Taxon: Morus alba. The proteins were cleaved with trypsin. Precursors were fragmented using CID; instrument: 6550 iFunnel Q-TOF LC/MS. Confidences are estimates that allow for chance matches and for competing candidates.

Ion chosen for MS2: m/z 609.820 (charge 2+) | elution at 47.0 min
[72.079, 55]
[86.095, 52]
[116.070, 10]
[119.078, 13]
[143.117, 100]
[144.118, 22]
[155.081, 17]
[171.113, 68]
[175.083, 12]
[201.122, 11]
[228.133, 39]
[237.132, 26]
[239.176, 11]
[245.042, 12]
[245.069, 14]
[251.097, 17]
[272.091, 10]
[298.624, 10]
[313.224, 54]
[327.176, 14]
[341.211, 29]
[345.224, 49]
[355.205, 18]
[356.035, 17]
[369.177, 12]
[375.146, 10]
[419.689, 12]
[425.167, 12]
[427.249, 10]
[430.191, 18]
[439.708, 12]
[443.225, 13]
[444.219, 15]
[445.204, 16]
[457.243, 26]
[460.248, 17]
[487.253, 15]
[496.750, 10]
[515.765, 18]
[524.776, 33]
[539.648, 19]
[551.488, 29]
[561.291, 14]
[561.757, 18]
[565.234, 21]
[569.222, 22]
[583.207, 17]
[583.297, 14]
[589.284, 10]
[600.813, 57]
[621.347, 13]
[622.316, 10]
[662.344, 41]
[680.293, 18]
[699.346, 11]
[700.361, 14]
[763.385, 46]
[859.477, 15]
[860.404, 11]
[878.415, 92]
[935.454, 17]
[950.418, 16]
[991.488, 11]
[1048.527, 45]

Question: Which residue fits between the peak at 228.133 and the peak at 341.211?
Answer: They sit 113.078 apart, and that matches leucine or isoleucine (L/I) (residue mass 113.084).

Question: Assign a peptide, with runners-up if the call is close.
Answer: GLGLDTTTDGLR
Match probability: 0.99
Alternatives: none

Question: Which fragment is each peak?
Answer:
* 86.095 = immonium L/I
* 143.117 = a2
* 171.113 = b2
* 228.133 = b3
* 313.224 = a4
* 341.211 = b4
* 345.224 = y3
* 375.146 = internal-TTDG
* 439.708 = y8^2
* 443.225 = y4-17
* 460.248 = y4
* 487.253 = y9-18^2
* 515.765 = y10-18^2
* 524.776 = y10^2
* 561.291 = y5
* 600.813 = prec-18^2
* 662.344 = y6
* 763.385 = y7
* 860.404 = y8-18
* 878.415 = y8
* 991.488 = y9
* 1048.527 = y10

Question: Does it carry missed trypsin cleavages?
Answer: No.

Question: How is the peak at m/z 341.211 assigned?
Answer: Ion: b4. m/z: 341.211. Corresponds to the first 4 residues (GLGL), charge 1+.

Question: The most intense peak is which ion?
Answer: The peak at m/z 143.117 is the ion a2, which here means the first 2 residues (GL), charge 1+, minus CO.

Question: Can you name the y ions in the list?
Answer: y3, y4, y5, y6, y7, y8, y9 and y10.